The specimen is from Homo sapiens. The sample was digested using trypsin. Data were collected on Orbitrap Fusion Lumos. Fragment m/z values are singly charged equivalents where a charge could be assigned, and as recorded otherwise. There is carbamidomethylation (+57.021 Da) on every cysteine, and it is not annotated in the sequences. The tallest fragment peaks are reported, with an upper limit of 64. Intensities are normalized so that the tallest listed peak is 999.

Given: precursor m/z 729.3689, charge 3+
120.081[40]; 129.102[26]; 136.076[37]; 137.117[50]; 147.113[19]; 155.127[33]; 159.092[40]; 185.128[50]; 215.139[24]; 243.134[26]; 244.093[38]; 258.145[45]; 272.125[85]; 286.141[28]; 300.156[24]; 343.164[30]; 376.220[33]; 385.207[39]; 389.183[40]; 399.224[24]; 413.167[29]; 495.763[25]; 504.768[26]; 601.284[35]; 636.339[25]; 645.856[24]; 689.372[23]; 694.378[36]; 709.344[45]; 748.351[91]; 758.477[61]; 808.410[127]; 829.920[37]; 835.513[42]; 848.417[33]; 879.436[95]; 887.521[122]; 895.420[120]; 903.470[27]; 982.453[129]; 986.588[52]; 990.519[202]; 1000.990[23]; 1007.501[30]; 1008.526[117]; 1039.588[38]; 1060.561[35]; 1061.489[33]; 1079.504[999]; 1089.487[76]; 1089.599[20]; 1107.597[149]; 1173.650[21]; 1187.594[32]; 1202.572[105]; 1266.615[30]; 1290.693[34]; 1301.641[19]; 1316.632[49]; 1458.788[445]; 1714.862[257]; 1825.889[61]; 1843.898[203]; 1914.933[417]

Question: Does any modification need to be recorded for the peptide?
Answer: Reportable modification: yes; a heavy SILAC label on K1 and a heavy SILAC label on R19.

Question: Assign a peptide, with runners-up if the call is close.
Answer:
- K[Label:13C(6)15N(2)]PVTDCVISVPSFFTDAER[Label:13C(6)15N(4)] (near certain)

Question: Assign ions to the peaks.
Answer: [(1079.504, "y(9)"), (990.519, "b(9)-H2O"), (1107.597, "b(10)"), (982.453, "y(8)"), (808.410, "b(7)"), (895.420, "y(7)"), (1008.526, "b(9)"), (748.351, "y(6)"), (185.128, "y(1)"), (709.344, "b(6)"), (120.081, "imm(F)"), (385.207, "y(3)"), (601.284, "y(5)"), (1061.489, "y(9)-H2O"), (504.768, "b(9)^2"), (495.763, "b(9)-H2O^2")]

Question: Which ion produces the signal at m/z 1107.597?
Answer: The ion at m/z 1107.597 is b(10), corresponding to the first 10 residues (KPVTDCVISV), charge 1+.